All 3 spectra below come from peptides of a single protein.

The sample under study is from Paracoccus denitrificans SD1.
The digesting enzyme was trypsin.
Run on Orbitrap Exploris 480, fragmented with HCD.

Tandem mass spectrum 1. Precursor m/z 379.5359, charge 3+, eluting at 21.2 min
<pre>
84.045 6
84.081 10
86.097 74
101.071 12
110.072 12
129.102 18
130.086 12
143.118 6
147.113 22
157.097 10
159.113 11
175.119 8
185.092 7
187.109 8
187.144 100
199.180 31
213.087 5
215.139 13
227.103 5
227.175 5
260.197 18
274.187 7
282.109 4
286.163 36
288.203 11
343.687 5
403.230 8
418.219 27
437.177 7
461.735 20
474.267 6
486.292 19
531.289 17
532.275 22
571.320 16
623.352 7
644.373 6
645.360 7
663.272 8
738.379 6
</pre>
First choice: TLSPDHPEIK
Estimated confidence: 0.99
Fragment annotation: imm E-H2O = 84.045; imm K-NH3 = 84.081; imm L/I = 86.097; imm H = 110.072; y1-H2O = 129.102; y1-NH3 = 130.086; y1 = 147.113; int. SP-CO = 157.097; int. SP = 185.092; a2 = 187.144; int. PD = 213.087; b2 = 215.139; int. PE = 227.103; y2 = 260.197; y7²⁺ = 418.219; int. SPDH = 437.177; y8²⁺ = 461.735; y4 = 486.292; y5 = 623.352; y6 = 738.379

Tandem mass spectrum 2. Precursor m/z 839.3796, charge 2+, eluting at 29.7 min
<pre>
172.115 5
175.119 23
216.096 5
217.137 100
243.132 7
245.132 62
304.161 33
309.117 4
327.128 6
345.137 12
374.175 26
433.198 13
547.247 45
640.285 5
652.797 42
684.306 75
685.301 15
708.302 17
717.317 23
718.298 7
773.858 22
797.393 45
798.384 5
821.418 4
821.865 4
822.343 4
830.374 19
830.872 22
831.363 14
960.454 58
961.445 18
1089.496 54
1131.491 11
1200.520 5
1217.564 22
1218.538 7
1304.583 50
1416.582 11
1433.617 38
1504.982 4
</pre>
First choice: MLESQEYLHNEER
Estimated confidence: 0.99
Fragment annotation: y1 = 175.119; int. SQ = 216.096; a2 = 217.137; int. LE = 243.132; b2 = 245.132; y2 = 304.161; int. ESQ-H2O = 327.128; int. ESQ = 345.137; b3 = 374.175; y4 = 547.247; y10²⁺ = 652.797; y5 = 684.306; y11²⁺ = 717.317; y12²⁺ = 773.858; y6 = 797.393; parent-H2O²⁺ = 830.374; parent-NH3²⁺ = 830.872; y7 = 960.454; y8 = 1089.496; y9-NH3 = 1200.520; y9 = 1217.564; y10 = 1304.583; y11 = 1433.617

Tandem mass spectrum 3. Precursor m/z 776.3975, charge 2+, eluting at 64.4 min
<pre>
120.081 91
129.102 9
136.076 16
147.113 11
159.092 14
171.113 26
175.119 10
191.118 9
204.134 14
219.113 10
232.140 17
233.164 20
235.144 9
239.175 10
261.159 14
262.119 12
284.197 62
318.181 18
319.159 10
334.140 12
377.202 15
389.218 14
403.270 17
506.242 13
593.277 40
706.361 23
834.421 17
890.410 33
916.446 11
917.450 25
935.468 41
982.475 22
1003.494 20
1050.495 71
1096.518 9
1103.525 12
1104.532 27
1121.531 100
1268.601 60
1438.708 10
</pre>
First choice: LGLFADTQLSETEK
Estimated confidence: 0.99
Fragment annotation: imm F = 120.081; y1-H2O = 129.102; y1 = 147.113; b2 = 171.113; int. FA-CO = 191.118; int. FA = 219.113; int. LF-CO = 233.164; int. LF = 261.159; b3 = 284.197; int. GLF = 318.181; y3 = 377.202; int. GLFA = 389.218; y4 = 506.242; y5 = 593.277; y6 = 706.361; y7 = 834.421; y8-H2O = 917.450; y8 = 935.468; y9 = 1050.495; y10-H2O = 1103.525; y10 = 1121.531; y11 = 1268.601; y13 = 1438.708
Probable co-eluting peptide: ADFNTIDDLDLDGK (2+), giving y2 = 204.134; y3 = 319.159; b3 = 334.140; y8 = 890.410; y9 = 1003.494

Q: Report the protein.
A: Lipopolysaccharide biosynthesis (Pden_0846, A1B0B4).

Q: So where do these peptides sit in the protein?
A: LGLFADTQLSETEK (79-92), MLESQEYLHNEER (156-168), TLSPDHPEIK (259-268).

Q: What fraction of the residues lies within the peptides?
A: They cover 8% of the protein, 37 of its 488 residues.